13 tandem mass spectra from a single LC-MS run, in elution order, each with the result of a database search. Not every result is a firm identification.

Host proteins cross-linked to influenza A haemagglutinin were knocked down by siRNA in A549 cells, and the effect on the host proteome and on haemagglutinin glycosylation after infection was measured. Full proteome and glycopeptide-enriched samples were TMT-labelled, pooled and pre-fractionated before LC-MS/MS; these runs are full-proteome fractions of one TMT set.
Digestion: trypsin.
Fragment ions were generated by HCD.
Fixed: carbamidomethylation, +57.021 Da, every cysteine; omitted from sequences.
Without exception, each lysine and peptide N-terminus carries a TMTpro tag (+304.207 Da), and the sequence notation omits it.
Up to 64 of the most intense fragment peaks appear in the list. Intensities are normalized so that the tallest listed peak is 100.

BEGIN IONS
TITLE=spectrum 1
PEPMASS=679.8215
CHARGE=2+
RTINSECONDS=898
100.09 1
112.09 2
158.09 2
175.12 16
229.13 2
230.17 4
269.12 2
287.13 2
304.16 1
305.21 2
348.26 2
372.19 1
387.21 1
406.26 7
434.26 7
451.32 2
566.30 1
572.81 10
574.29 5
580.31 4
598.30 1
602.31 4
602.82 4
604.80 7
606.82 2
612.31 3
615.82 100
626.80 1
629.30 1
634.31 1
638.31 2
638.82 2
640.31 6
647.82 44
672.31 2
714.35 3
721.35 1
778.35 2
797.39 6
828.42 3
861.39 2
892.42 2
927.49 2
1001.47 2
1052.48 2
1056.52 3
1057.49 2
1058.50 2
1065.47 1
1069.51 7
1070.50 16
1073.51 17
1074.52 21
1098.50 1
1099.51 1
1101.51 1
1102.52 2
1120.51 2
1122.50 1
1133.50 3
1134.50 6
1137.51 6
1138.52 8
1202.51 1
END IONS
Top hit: EM(ox)GM(ox)GNVER (0.90)
Protein match: Midasin (MDN1, Q9NU22); Order taken from the database: G5-V7
Fragment assignments: 112.09: immonium R-NH3, 158.09: y1-NH3, 175.12: y1, 287.13: y2-NH3, 304.16: y2, 305.21: tag ion, 406.26: a1, 434.26: b1, 574.29: y5, 638.31: b3, 647.82: prec-CH4SO++, 714.35: y7-CH4SO, 721.35: b4-CH4SO, 778.35: y7, 861.39: y8-CH4SO, 892.42: b6-CH4SO

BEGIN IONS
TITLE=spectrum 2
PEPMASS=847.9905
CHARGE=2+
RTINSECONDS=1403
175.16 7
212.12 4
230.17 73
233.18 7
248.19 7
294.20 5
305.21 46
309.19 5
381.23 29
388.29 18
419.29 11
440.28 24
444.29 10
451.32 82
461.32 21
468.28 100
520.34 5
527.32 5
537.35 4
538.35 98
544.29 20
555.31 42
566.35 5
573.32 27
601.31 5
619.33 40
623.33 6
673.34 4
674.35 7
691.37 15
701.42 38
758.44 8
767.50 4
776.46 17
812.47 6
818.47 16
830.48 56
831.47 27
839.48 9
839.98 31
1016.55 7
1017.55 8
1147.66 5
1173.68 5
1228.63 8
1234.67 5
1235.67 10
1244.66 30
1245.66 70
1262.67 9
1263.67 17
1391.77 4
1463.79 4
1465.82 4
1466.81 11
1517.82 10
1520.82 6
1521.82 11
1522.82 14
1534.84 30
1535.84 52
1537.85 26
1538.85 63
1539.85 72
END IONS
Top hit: RPANSGELDK (0.98)
Protein match: Death-inducer obliterator 1 (DIDO1, Q9BTC0); Order taken from the database: P2-S5, G6-E7
Fragment assignments: 305.21: tag ion, 451.32: y1, 461.32: b1, 566.35: y2, 812.47: b5-H2O, 830.48: b5, 839.48: prec-NH3++, 1016.55: b7, 1017.55: b7 isotope, 1234.67: y9, 1244.66: b9

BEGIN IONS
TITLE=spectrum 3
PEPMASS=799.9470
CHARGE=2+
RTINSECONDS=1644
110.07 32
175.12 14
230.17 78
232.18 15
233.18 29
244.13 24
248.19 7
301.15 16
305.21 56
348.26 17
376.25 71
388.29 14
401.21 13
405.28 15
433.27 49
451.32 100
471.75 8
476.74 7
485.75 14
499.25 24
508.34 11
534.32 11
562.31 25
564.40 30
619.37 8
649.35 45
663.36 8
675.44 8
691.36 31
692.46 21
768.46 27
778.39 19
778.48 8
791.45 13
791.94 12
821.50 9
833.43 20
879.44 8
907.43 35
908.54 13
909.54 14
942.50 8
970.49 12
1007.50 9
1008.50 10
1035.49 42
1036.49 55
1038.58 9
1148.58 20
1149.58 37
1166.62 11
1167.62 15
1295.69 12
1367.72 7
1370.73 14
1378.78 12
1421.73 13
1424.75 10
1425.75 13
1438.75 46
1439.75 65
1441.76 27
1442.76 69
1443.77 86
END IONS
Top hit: QEESEQIK (0.99)
Protein match: Keratin, type II cytoskeletal 7 (KRT7, P08729); Order taken from the database: none
Fragment assignments: 305.21: tag ion, 405.28: a1, 433.27: b1, 451.32: y1, 534.32: a2, 562.31: b2, 564.40: y2, 663.36: a3, 675.44: y3-NH3, 691.36: b3, 692.46: y3, 778.39: b4, 821.50: y4, 879.44: a5, 907.43: b5, 908.54: y5, 909.54: y5 isotope, 1007.50: a6, 1008.50: a6 isotope, 1035.49: b6, 1036.49: b6 isotope, 1148.58: b7, 1166.62: y7, 1167.62: y7 isotope

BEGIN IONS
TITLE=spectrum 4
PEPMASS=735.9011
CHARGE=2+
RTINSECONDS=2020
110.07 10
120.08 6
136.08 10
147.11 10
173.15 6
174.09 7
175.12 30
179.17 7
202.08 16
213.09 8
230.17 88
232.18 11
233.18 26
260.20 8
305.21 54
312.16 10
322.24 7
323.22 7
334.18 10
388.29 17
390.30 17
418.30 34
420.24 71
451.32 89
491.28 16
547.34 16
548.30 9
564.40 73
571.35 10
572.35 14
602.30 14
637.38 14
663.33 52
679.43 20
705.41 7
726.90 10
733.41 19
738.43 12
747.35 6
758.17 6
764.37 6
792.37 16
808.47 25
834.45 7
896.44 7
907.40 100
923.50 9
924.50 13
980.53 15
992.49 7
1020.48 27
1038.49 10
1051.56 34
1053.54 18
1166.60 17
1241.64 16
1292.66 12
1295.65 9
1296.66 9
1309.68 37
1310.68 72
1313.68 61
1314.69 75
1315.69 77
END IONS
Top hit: DAGDEDLK (0.99)
Protein match: DnaJ homolog subfamily B member 14 (DNAJB14, Q8TBM8); Order taken from the database: none
Fragment assignments: 305.21: tag ion, 420.24: b1, 451.32: y1, 491.28: b2, 548.30: b3, 564.40: y2, 663.33: b4, 679.43: y3, 726.90: prec-H2O++, 764.37: a5, 792.37: b5, 808.47: y4, 907.40: b6, 923.50: y5, 980.53: y6, 992.49: a7, 1020.48: b7, 1051.56: y7
Likely co-fragmented peptide: IEGETGEK/2 at m/z 735.92, with 547.34: b2, 637.38: y3, 733.41: b4, 738.43: y4, 834.45: b5, 924.50: y6, 1053.54: y7

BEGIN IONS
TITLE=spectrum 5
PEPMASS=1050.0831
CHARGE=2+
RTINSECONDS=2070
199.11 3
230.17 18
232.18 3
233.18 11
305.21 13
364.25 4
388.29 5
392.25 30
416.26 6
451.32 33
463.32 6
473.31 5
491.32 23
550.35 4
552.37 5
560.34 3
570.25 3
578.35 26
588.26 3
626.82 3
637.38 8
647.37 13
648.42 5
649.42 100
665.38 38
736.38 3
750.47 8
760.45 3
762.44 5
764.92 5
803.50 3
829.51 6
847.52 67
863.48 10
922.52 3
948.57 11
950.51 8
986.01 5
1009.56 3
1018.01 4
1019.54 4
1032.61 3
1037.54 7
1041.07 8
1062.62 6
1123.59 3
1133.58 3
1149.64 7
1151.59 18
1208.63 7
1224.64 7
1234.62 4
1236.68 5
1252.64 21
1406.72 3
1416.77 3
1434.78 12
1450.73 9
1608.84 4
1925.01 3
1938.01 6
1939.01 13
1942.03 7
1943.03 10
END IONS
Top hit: SVSSPTSSNTPTPTK (0.99)
Protein match: Cytospin-B (SPECC1, Q5M775); Order taken from the database: none
Fragment assignments: 199.11: int. PT, 305.21: tag ion, 364.25: a1, 392.25: b1, 451.32: y1, 463.32: a2, 473.31: b2-H2O, 491.32: b2, 550.35: a3, 552.37: y2, 560.34: b3-H2O, 578.35: b3, 588.26: int. PTSSNT, 637.38: a4, 647.37: b4-H2O, 649.42: y3, 665.38: b4, 750.47: y4, 762.44: b5, 829.51: y5-H2O, 847.52: y5, 863.48: b6, 922.52: a7, 948.57: y6, 950.51: b7, 1019.54: b8-H2O, 1037.54: b8, 1041.07: prec-H2O++, 1062.62: y7, 1123.59: a9, 1133.58: b9-H2O, 1149.64: y8, 1151.59: b9, 1224.64: a10, 1234.62: b10-H2O, 1236.68: y9, 1252.64: b10, 1416.77: y11-H2O, 1434.78: y11, 1450.73: b12, 1608.84: y13

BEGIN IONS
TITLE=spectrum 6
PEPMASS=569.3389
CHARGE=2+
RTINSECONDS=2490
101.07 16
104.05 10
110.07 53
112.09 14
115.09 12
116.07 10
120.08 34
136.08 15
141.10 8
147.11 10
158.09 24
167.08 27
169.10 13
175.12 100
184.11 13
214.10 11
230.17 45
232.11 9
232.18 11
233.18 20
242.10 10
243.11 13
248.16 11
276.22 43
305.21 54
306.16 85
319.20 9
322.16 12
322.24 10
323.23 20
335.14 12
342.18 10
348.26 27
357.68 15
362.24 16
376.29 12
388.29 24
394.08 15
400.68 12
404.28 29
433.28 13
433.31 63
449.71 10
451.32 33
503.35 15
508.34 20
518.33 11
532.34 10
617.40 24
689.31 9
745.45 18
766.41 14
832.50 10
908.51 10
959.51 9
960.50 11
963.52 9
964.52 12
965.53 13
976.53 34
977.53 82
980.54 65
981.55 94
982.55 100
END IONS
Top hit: VVNQFAR (0.98)
Protein match: Mitochondrial intermediate peptidase (MIPEP, Q99797); Order taken from the database: F5-A6
Fragment assignments: 101.07: immonium Q, 112.09: immonium R-NH3, 120.08: immonium F, 158.09: y1-NH3, 175.12: y1, 305.21: tag ion, 376.29: a1, 404.28: b1, 503.35: b2, 617.40: b3, 745.45: b4

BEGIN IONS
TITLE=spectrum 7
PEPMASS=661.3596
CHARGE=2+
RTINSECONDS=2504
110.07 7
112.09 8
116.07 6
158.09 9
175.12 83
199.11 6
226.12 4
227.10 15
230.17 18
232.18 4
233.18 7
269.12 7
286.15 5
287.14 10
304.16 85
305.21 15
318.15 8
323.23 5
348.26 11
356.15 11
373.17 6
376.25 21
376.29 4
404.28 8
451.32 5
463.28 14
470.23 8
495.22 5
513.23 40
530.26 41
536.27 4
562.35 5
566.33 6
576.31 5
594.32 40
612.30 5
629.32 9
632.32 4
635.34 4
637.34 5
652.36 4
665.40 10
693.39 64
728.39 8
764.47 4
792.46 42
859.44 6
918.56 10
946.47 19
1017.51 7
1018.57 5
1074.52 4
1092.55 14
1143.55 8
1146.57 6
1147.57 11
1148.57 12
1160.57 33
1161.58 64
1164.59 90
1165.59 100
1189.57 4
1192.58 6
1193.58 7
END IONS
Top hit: ASMVVPEER (0.99)
Protein match: DNA repair endonuclease XPF (ERCC4, Q92889); Order taken from the database: P6-E7
Fragment assignments: 112.09: immonium R-NH3, 158.09: y1-NH3, 175.12: y1, 199.11: int. PE-CO, 227.10: int. PE, 286.15: y2-H2O, 287.14: y2-NH3, 304.16: y2, 305.21: tag ion, 318.15: int. SMV, 348.26: a1, 356.15: int. PEE, 376.25: b1, 463.28: b2, 513.23: y4-NH3, 530.26: y4, 566.33: a3, 576.31: b3-H2O, 594.32: b3, 612.30: y5-NH3, 629.32: y5, 652.36: prec-H2O++, 665.40: a4, 693.39: b4, 728.39: y6, 764.47: a5, 792.46: b5, 859.44: y7, 946.47: y8

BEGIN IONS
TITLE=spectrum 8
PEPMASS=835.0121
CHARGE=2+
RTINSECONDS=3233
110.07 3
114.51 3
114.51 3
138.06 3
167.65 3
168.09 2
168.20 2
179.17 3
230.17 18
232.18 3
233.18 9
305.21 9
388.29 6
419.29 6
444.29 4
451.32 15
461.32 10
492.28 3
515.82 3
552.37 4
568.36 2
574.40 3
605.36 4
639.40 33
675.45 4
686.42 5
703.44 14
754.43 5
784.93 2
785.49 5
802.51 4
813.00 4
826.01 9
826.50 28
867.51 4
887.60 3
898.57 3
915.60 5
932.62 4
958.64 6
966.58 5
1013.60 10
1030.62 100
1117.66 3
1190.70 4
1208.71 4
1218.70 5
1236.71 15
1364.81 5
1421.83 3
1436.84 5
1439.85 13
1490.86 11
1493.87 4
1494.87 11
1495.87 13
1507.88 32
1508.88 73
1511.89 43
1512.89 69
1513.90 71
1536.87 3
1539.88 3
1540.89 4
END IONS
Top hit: RLEVLDSTK (0.99)
Order taken from the database: none
Fragment assignments: 305.21: tag ion, 451.32: y1, 461.32: b1, 515.82: b6++, 552.37: y2, 574.40: b2, 639.40: y3, 675.45: a3, 686.42: b3-NH3, 703.44: b3, 754.43: y4, 785.49: b4-NH3, 802.51: b4, 826.01: prec-H2O++, 826.50: prec-NH3++, 867.51: y5, 887.60: a5, 898.57: b5-NH3, 915.60: b5, 966.58: y6, 1013.60: b6-NH3, 1030.62: b6, 1117.66: b7, 1190.70: y8-H2O, 1208.71: y8, 1218.70: b8

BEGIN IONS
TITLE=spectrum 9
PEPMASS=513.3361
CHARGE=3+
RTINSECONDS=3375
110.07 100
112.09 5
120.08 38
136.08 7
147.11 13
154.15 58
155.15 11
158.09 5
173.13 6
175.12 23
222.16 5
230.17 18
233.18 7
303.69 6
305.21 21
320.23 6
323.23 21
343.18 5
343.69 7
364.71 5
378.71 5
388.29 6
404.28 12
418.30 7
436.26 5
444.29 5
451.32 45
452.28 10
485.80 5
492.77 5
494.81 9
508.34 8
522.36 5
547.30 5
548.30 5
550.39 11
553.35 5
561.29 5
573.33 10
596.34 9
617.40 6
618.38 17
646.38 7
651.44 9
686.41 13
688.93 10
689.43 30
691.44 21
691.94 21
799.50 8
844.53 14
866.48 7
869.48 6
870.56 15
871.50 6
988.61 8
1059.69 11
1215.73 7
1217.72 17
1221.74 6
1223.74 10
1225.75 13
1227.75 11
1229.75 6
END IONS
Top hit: RELLATVK (0.90)
Protein match: Alanine--tRNA ligase, mitochondrial (AARS2, Q5JTZ9); Order taken from the database: R1-A5
Fragment assignments: 112.09: immonium R-NH3, 305.21: tag ion, 444.29: b5++, 451.32: y1, 485.80: b6-H2O++, 494.81: b6++, 550.39: y2, 573.33: b2-NH3, 651.44: y3, 686.41: b3-NH3, 799.50: b4-NH3, 988.61: b6

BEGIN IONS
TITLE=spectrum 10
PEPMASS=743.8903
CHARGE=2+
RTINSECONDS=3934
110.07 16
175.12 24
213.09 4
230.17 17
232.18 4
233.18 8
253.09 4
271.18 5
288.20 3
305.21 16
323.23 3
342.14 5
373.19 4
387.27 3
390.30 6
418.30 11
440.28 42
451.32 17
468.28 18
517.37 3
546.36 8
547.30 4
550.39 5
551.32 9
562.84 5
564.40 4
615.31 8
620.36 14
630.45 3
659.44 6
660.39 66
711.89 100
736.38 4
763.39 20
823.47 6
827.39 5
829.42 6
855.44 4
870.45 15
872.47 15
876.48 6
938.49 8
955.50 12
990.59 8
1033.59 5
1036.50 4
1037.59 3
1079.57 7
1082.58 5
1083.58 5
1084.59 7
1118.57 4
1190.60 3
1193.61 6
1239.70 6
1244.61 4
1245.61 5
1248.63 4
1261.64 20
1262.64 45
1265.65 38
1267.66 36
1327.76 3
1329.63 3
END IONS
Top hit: YM(ox)PDICVIR (0.99)
Order taken from the database: P3-D4
Fragment assignments: 175.12: y1, 271.18: y2-NH3, 288.20: y2, 305.21: tag ion, 373.19: int. ICV, 387.27: y3, 440.28: a1, 468.28: b1, 547.30: y4, 551.32: b2-CH4SO, 615.31: b2, 660.39: y5, 711.89: prec-CH4SO++, 763.39: b4-CH4SO, 827.39: b4, 855.44: y7-NH3, 872.47: y7, 876.48: b5-CH4SO, 955.50: y8-CH4SO

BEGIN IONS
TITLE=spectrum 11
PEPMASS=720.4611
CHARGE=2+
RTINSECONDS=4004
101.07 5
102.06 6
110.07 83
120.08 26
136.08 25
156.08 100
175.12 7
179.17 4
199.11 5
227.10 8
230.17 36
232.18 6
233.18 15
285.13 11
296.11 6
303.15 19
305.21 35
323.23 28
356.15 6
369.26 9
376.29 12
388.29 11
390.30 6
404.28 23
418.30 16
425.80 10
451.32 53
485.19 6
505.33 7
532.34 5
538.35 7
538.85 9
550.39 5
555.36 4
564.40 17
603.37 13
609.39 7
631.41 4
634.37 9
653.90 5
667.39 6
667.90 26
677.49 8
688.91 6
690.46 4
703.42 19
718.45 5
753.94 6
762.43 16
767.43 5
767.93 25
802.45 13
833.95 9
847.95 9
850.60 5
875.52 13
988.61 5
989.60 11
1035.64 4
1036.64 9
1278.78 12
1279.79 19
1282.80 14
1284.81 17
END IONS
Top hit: LNVSLASK (0.90)
Protein match: Shugoshin 2 (SGO2, Q562F6); Order taken from the database: none
Fragment assignments: 305.21: tag ion, 390.30: a1, 418.30: b1, 451.32: y1, 532.34: b2, 538.35: y2, 609.39: y3, 631.41: b3, 718.45: b4, 989.60: b7
Likely co-fragmented peptide: VTEQLLK/2 at m/z 719.96, with 505.33: b2, 564.40: y2, 634.37: b3, 677.49: y3, 762.43: b4, 875.52: b5, 988.61: b6, 1035.64: y6

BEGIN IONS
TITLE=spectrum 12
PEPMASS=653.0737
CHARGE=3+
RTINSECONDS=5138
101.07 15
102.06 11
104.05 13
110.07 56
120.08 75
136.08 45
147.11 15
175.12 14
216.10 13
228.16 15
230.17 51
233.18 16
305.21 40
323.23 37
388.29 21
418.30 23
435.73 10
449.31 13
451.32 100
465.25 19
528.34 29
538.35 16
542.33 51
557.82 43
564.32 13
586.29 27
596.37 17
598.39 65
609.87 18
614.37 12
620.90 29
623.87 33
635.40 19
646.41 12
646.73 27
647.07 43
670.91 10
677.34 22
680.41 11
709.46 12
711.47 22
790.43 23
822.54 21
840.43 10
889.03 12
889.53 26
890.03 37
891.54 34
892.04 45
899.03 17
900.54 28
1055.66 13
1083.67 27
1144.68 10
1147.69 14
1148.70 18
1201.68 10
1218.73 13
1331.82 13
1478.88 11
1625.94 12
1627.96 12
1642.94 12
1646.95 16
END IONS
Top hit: RLPGVAGQYLFK (0.75)
Fragment assignments: 101.07: immonium Q, 120.08: immonium F, 136.08: immonium Y, 305.21: tag ion, 451.32: y1, 542.33: b8++, 598.39: y2, 623.87: b9++, 647.07: prec-H2O+++, 680.41: b10++, 711.47: y3, 1055.66: a8, 1083.67: b8

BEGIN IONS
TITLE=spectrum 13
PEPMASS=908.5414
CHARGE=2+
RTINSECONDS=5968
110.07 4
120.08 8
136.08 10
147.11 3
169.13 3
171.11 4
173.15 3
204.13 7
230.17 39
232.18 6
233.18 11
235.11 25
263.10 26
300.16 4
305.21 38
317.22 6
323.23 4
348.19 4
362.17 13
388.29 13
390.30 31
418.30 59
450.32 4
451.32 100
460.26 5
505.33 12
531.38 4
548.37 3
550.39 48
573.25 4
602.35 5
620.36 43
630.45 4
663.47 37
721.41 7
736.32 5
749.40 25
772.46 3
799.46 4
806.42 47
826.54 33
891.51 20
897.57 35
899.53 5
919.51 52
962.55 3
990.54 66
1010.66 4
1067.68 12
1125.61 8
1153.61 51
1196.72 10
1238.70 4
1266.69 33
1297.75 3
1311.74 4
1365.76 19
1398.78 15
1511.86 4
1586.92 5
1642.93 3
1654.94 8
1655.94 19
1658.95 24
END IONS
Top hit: ISDEGIAYLVK (0.99)
Protein match: Replication factor C subunit 4 (RFC4, P35249); Order taken from the database: none
Fragment assignments: 136.08: immonium Y, 171.11: int. GI, 235.11: int. AY, 300.16: int. EGI, 305.21: tag ion, 348.19: int. IAY, 390.30: a1, 418.30: b1, 451.32: y1, 505.33: b2, 550.39: y2, 602.35: b3-H2O, 620.36: b3, 663.47: y3, 721.41: a4, 749.40: b4, 806.42: b5, 826.54: y4, 891.51: a6, 897.57: y5, 899.53: prec-H2O++, 919.51: b6, 962.55: a7, 990.54: b7, 1010.66: y6, 1067.68: y7, 1125.61: a8, 1153.61: b8, 1196.72: y8, 1238.70: a9, 1266.69: b9, 1311.74: y9, 1365.76: b10, 1398.78: y10